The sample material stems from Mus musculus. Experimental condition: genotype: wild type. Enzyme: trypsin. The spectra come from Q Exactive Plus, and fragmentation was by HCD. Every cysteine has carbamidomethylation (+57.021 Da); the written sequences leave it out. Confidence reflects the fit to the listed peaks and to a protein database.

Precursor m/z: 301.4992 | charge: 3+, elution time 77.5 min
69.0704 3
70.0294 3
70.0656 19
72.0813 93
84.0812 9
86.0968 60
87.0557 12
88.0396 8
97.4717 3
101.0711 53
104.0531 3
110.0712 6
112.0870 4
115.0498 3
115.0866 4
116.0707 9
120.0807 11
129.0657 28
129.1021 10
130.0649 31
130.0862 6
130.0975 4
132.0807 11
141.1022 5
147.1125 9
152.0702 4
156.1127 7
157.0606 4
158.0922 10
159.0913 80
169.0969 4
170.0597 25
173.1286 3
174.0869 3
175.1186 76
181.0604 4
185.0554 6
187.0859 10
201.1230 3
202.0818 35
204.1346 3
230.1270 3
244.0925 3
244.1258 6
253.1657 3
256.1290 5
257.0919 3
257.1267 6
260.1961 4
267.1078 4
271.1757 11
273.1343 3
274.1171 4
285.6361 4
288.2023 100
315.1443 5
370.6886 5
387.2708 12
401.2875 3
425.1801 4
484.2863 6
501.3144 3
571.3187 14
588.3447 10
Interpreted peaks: y1 +R at 175.1186, y2 +L at 288.2023, y3 +V at 387.2708, y4 +N at 501.3144, y5 +S at 588.3447, b2 +GA at 129.0657, b3 +W at 315.1443, y1-NH3 at 158.0922, y2-NH3 at 271.1757, y4-NH3 at 484.2863, y5-NH3 at 571.3187, a2 at 101.0711, internal-SN-CO at 174.0869, internal-SN at 202.0818, internal-WS at 274.1171, immonium V at 72.0813, immonium L/I at 86.0968, immonium N at 87.0557, immonium R-NH3 at 112.0870, immonium W at 159.0913
Candidate: GAWSNVLR [0.99]
Molecular formula: C40H63N13O11
Monoisotopic mass: 901.4770 Da
Precursor error: -1.4 ppm
Share of listed intensity explained: 69%
Residues whose order the peaks leave open: G1-A2